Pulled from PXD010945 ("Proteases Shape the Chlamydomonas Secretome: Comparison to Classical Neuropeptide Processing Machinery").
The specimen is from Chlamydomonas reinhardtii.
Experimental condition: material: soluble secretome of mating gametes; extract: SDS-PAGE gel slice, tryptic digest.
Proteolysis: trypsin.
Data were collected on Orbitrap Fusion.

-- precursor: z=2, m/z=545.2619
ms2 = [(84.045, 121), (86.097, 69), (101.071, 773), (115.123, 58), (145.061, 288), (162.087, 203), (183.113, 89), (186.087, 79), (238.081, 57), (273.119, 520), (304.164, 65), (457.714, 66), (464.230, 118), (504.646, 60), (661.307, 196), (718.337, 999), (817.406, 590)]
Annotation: 84.045 is immonium E-H2O; 86.097 is immonium L/I; 101.071 is immonium Q; 145.061 is b2+; 186.087 is int. GQ; 273.119 is b3+; 304.164 is y2+; 464.230 is y8-H2O++; 718.337 is y6+; 817.406 is y7+
Proposed sequence: SGQVGDELER (secure, 99%)
Chemical formula: C43H72N14O19
Monoisotopic mass: 1088.5098 Da
Mass error: -0.5 ppm
Bond coverage: 4 of 9
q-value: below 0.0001
Protein match: glutamate synthase (ferredoxin) (CHLRE_12g514050v5, A0A2K3D3L7)
Organism: Chlamydomonas reinhardtii
Stretches of unproven order: S1-G2, G5-L8, E9-R10